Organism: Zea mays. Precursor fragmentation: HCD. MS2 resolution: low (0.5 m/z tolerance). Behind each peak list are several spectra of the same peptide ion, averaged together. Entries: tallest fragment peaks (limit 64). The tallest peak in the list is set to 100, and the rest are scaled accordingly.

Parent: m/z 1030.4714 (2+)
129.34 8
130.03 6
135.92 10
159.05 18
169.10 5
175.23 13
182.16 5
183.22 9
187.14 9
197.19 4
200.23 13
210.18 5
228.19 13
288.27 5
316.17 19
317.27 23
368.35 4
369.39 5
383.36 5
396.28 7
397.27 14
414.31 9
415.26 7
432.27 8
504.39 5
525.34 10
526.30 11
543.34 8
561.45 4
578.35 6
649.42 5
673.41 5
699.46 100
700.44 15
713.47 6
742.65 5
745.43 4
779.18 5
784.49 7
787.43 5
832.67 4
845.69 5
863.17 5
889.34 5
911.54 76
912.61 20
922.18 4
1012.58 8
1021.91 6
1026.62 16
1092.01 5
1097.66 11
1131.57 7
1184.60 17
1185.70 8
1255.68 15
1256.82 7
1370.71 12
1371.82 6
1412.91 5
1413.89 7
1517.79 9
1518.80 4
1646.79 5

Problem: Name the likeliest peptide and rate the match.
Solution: QVWEFDASADPDPAVDAAR
Confidence: 0.99

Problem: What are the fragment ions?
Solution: 175.23 y1 | 317.27 y3 | 432.27 y4 | 699.46 y7 | 911.54 y9 | 1026.62 y10 | 1097.66 y11 | 1184.60 y12 | 1255.68 y13 | 1370.71 y14 | 1517.79 y15 | 1646.79 y16 | 228.19 b2 | 414.31 b3 | 543.34 b4 | 210.18 b2-H2O | 396.28 b3-H2O | 397.27 b3-NH3 | 525.34 b4-H2O | 526.30 b4-NH3 | 673.41 b5-NH3 | 787.43 b6-H2O | 1131.57 b10-H2O | 200.23 a2 | 159.05 imm W | 700.44 y7 13C | 912.61 y9 13C | 1185.70 y12 13C | 1256.82 y13 13C | 1371.82 y14 13C | 1518.80 y15 13C

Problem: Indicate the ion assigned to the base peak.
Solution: m/z: 699.46 | Ion: y7 | Description: the last 7 residues (PAVDAAR), charge 1+

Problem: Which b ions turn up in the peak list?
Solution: b2, b3 and b4.